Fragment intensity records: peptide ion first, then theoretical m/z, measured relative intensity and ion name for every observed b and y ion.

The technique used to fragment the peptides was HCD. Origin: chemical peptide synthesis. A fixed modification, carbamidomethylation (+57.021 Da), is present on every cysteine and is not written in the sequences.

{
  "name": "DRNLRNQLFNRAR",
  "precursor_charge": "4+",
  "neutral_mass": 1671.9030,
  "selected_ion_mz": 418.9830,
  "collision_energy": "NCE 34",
  "peaks": [[175.119, 999, "y1"], [201.632, 30, "y3++"], [246.156, 163, "y2"], [258.654, 50, "y4++"], [272.135, 72, "b2"], [299.827, 20, "b7+++"], [328.185, 106, "b5++"], [332.188, 236, "y5++"], [385.207, 206, "b6++"], [386.178, 150, "b3"], [386.544, 50, "b9+++"], [388.730, 216, "y6++"], [392.223, 129, "y9+++"], [402.257, 28, "y3"], [429.918, 179, "y10+++"], [449.236, 656, "b7++"], [452.759, 186, "y7++"], [467.932, 516, "y11+++"], [476.592, 160, "b11+++"], [499.262, 297, "b4"], [500.271, 186, "b12+++"], [505.778, 251, "b8++"], [509.781, 284, "y8++"], [516.300, 59, "y4"], [579.312, 164, "b9++"], [587.831, 50, "y9++"], [636.334, 53, "b10++"], [663.369, 69, "y5"]]
}

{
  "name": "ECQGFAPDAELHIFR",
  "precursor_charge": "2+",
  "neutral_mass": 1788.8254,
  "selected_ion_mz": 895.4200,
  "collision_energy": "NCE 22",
  "peaks": [[175.119, 38, "y1"], [322.187, 136, "y2"], [435.271, 32, "y3"], [475.161, 35, "b4"], [572.330, 54, "y4"], [622.229, 112, "b5"], [693.266, 288, "b6"], [750.883, 190, "y13++"], [830.899, 47, "y14++"], [885.494, 133, "y7"], [1097.574, 999, "y9"], [1168.611, 457, "y10"], [1315.679, 57, "y11"], [1355.568, 38, "b12"], [1372.701, 133, "y12"], [1468.653, 53, "b13"]]
}

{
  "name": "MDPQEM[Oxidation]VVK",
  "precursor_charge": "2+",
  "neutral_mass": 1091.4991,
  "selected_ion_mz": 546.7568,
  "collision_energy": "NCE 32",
  "peaks": [[147.113, 80, "y1"], [246.181, 26, "y2"], [247.075, 149, "b2"], [344.127, 2, "b3"], [345.250, 8, "y3"], [375.197, 6, "y6++"], [423.723, 999, "y7++"], [481.237, 28, "y8++"], [492.285, 27, "y4"], [621.328, 88, "y5"], [748.264, 4, "b6"], [749.386, 79, "y6"], [846.439, 291, "y7"], [946.401, 5, "b8"], [961.466, 50, "y8"]]
}

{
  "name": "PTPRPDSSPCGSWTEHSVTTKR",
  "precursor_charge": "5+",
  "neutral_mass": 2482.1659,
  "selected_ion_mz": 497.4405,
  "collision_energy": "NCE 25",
  "peaks": [[175.119, 122, "y1"], [199.108, 260, "b2"], [353.524, 75, "y9+++"], [414.738, 165, "y7++"], [415.551, 146, "y10+++"], [419.706, 444, "b8++"], [444.562, 87, "y11+++"], [468.233, 115, "b9++"], [505.309, 104, "y4"], [529.783, 999, "y9++"], [549.263, 475, "y14+++"], [576.759, 291, "b11++"], [607.285, 110, "y16+++"], [620.275, 279, "b12++"], [622.823, 911, "y10++"], [666.339, 341, "y11++"], [694.849, 756, "y12++"], [823.391, 144, "y14++"], [838.405, 145, "b8"]]
}

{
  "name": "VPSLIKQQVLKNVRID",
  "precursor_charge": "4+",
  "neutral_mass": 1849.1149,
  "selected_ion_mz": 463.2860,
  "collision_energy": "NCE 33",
  "peaks": [[134.045, 45, "y1"], [197.128, 67, "b2"], [247.129, 30, "y2"], [284.160, 10, "b3"], [308.674, 11, "y5++"], [372.722, 77, "y6++"], [397.245, 20, "b4"], [403.230, 99, "y3"], [429.264, 51, "y7++"], [447.605, 18, "y11+++"], [447.774, 39, "b8++"], [478.798, 33, "y8++"], [485.300, 100, "y12+++"], [502.298, 183, "y4"], [522.995, 165, "y13+++"], [542.827, 75, "y9++"], [552.005, 729, "y14+++"], [584.356, 999, "y15+++"], [606.857, 156, "y10++"], [616.341, 449, "y5"], [670.904, 521, "y11++"], [727.446, 410, "y12++"], [744.436, 293, "y6"], [783.988, 181, "y13++"], [827.504, 361, "y14++"], [857.520, 214, "y7"], [894.541, 53, "b8"], [956.589, 68, "y8"], [1084.647, 70, "y9"], [1212.706, 41, "y10"], [1340.801, 17, "y11"]]
}

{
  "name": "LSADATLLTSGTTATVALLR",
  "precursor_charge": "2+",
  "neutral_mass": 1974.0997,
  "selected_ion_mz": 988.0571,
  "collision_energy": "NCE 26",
  "peaks": [[175.119, 54, "y1"], [201.123, 14, "b2"], [272.160, 4, "b3"], [288.203, 58, "y2"], [387.187, 63, "b4"], [401.287, 66, "y3"], [458.225, 57, "b5"], [472.324, 155, "y4"], [559.272, 159, "b6"], [571.393, 44, "y5"], [652.383, 4, "y13++"], [672.356, 260, "b7"], [743.477, 99, "y7"], [785.440, 155, "b8"], [844.525, 131, "y8"], [886.488, 70, "b9"], [887.999, 5, "y18++"], [945.573, 156, "y9"], [973.520, 37, "b10"], [1002.594, 568, "y10"], [1030.542, 13, "b11"], [1089.626, 604, "y11"], [1131.589, 15, "b12"], [1190.674, 999, "y12"], [1303.758, 614, "y13"], [1416.842, 182, "y14"], [1517.890, 97, "y15"], [1588.927, 17, "y16"]]
}

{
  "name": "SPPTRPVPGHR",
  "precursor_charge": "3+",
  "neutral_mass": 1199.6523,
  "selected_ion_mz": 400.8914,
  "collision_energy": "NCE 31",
  "peaks": [[175.119, 125, "y1"], [185.092, 54, "b2"], [233.630, 14, "y4++"], [369.199, 18, "y3"], [409.741, 13, "y7++"], [460.265, 44, "y8++"], [466.252, 75, "y4"], [508.791, 999, "y9++"], [557.317, 39, "y10++"], [662.373, 125, "y6"]]
}

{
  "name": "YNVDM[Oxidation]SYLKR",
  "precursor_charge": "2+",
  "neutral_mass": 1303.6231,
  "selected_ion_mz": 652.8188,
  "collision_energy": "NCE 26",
  "peaks": [[175.119, 211, "y1"], [278.114, 999, "b2"], [303.214, 96, "y2"], [377.182, 160, "b3"], [407.218, 63, "y6++"], [416.298, 81, "y3"], [464.731, 95, "y7++"], [492.209, 131, "b4"], [514.266, 488, "y8++"], [571.287, 459, "y9++"], [579.361, 59, "y4"], [639.244, 24, "b5"], [666.393, 173, "y5"], [726.276, 15, "b6"], [813.429, 185, "y6"], [889.340, 10, "b7"], [928.456, 430, "y7"], [1002.424, 19, "b8"], [1027.524, 260, "y8"], [1130.519, 11, "b9"], [1141.567, 35, "y9"]]
}

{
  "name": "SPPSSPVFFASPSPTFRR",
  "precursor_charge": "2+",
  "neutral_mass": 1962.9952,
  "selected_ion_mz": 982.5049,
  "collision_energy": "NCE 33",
  "peaks": [[175.119, 782, "y1"], [185.092, 697, "b2"], [282.145, 295, "b3"], [369.177, 321, "b4"], [456.209, 260, "b5"], [676.389, 81, "y5"], [754.904, 755, "y13++"], [798.420, 117, "y14++"], [841.936, 98, "y15++"], [860.474, 283, "y7"], [890.462, 999, "y16++"], [938.989, 671, "y17++"], [1018.543, 94, "y9"], [1312.680, 87, "y11"], [1508.801, 124, "y13"]]
}

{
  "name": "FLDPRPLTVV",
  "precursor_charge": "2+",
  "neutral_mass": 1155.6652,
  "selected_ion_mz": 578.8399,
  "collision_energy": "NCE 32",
  "peaks": [[118.086, 83, "y1"], [217.155, 67, "y2"], [261.160, 137, "b2"], [363.700, 5, "b6++"], [376.187, 84, "b3"], [470.766, 23, "b8++"], [528.339, 13, "y5"], [629.341, 25, "b5"], [684.440, 10, "y6"], [781.493, 999, "y7"], [839.477, 37, "b7"], [896.520, 129, "y8"], [940.525, 193, "b8"], [1009.604, 14, "y9"], [1039.594, 63, "b9"]]
}

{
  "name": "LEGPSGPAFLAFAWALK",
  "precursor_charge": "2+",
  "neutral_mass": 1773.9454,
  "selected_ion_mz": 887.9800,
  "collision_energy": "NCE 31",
  "peaks": [[147.113, 364, "y1"], [243.134, 287, "b2"], [260.197, 407, "y2"], [300.155, 253, "b3"], [331.234, 563, "y3"], [484.240, 55, "b5"], [517.313, 582, "y4"], [541.262, 151, "b6"], [588.350, 589, "y5"], [617.853, 198, "y11++"], [709.352, 103, "b8"], [735.419, 630, "y6"], [738.406, 514, "y14++"], [766.917, 662, "y15++"], [806.456, 931, "y7"], [831.438, 50, "y16++"], [856.420, 41, "b9"], [919.540, 846, "y8"], [969.504, 52, "b10"], [1040.541, 48, "b11"], [1066.608, 645, "y9"], [1137.646, 263, "y10"], [1234.698, 999, "y11"], [1291.720, 524, "y12"], [1378.752, 332, "y13"], [1532.826, 153, "y15"]]
}

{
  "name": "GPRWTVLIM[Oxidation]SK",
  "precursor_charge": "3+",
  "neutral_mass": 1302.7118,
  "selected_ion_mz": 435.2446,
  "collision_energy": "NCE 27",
  "peaks": [[147.113, 41, "y1"], [155.081, 13, "b2"], [234.145, 115, "y2"], [247.636, 36, "y4++"], [249.135, 10, "b4++"], [299.658, 100, "b5++"], [304.178, 182, "y5++"], [311.183, 42, "b3"], [353.712, 10, "y6++"], [381.180, 366, "y3"], [405.735, 13, "b7++"], [494.264, 767, "y4"], [497.262, 84, "b4"], [575.326, 28, "y9++"], [598.310, 539, "b5"], [607.348, 999, "y5"], [697.378, 461, "b6"], [706.417, 113, "y6"], [810.462, 72, "b7"]]
}